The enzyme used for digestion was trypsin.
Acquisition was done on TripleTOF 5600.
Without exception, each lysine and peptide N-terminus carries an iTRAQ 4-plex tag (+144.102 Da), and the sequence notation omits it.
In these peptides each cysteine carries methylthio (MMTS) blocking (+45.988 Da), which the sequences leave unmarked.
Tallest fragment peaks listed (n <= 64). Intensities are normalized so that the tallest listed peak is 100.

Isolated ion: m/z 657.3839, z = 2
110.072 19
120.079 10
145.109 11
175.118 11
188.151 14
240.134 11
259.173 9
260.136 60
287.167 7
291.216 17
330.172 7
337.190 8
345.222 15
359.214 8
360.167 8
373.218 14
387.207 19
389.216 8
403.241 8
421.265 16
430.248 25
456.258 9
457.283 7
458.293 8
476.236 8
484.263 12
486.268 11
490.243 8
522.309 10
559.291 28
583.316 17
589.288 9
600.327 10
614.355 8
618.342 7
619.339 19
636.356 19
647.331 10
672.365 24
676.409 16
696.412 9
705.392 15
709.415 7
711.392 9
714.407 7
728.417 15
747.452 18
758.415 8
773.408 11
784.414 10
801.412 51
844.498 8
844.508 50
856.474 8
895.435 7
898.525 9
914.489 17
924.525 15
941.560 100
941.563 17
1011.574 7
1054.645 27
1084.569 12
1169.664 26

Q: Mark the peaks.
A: 175.118 (y1) | 676.409 (y6) | 747.452 (y7) | 844.508 (y8) | 941.560 (y9) | 1054.645 (y10) | 260.136 (b1) | 373.218 (b2) | 856.474 (b7) | 924.525 (y9-NH3) | 345.222 (a2) | 240.134 (int PAA) | 337.190 (int PPAA) | 389.216 (int AAFV) | 486.268 (int PAAFV) | 120.079 (imm F) | 145.109 (intact tag)

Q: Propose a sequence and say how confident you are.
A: DIPPAAFVLAR
Estimated probability: 0.99

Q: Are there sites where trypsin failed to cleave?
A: No missed cleavages.

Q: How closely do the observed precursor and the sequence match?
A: Calculated m/z 657.3885 implies an error of -7.0 ppm.